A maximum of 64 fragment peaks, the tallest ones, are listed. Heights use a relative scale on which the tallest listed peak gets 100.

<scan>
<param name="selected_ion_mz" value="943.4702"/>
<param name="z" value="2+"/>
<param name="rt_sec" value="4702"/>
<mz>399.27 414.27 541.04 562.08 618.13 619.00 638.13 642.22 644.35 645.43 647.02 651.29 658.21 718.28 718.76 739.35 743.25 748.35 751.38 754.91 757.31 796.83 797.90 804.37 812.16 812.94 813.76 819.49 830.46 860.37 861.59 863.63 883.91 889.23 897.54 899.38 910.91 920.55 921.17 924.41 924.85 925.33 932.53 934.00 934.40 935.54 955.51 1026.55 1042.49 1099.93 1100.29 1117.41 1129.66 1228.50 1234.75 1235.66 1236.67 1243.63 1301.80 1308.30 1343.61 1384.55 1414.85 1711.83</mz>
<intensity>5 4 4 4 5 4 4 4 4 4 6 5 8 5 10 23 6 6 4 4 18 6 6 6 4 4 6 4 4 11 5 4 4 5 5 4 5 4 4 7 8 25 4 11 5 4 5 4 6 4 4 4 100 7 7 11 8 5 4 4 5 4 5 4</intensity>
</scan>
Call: LDATAADVPTAGGGAMAQIR (good)
Monoisotopic mass: 1884.9364 Da
Explained intensity: 40%
Bond coverage: 6 of 19
Species: Prymnesium parvum
Observed mass: 1884.926 Da
Fragment annotation: 399.27 is y3-NH3, 658.21 is b7, 739.35 is b8-H2O, 757.31 is b8, 860.37 is y9, 934.40 is parent-H2O++, 955.51 is b10, 1026.55 is b11, 1129.66 is y12, 1228.50 is y13, 1343.61 is y14, 1711.83 is b19

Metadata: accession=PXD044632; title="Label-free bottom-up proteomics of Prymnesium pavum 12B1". Taxonomy: Prymnesium parvum. Sample conditions: strain: 12B1; material: lyophilized cell pellet; extract: tryptic peptides (urea/SDS lysate). The digesting enzyme was trypsin. Instrument: Orbitrap Fusion; fragmentation: CID. Expect fragment mass errors of up to 0.5 m/z.